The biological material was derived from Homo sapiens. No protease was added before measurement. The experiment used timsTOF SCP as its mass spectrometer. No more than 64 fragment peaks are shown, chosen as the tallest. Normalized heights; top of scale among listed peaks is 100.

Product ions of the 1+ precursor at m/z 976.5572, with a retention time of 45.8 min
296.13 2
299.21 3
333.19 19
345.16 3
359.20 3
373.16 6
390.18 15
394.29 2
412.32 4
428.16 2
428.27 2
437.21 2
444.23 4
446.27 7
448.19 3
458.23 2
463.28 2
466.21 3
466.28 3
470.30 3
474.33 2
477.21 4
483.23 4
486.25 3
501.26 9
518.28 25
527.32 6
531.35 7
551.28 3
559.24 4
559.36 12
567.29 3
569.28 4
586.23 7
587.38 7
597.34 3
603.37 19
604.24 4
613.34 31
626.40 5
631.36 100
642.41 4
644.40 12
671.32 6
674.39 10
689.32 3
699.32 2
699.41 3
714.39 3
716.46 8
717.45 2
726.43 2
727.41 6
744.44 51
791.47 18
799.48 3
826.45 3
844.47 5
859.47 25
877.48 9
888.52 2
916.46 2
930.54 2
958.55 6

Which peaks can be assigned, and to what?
{"587.38": "y5", "644.40": "y6 +G", "791.47": "y7 +F", "390.18": "b4", "518.28": "b5 +K", "631.36": "b6 +I", "744.44": "b7 +L", "859.47": "b8 +D", "613.34": "b6-H2O", "726.43": "b7-H2O", "727.41": "b7-NH3", "603.37": "a6", "958.55": "p-H2O", "299.21": "int(GKI)", "333.19": "int(FGK)", "446.27": "int(FGKI)", "470.30": "int(KILD)"}

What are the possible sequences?
GQFGKILDV 0.99

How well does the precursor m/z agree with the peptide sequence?
The calculated m/z is 976.5462, so the error is +11.3 ppm.

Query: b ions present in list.
b4, b5, b6, b7 and b8.

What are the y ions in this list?
y5, y6 and y7.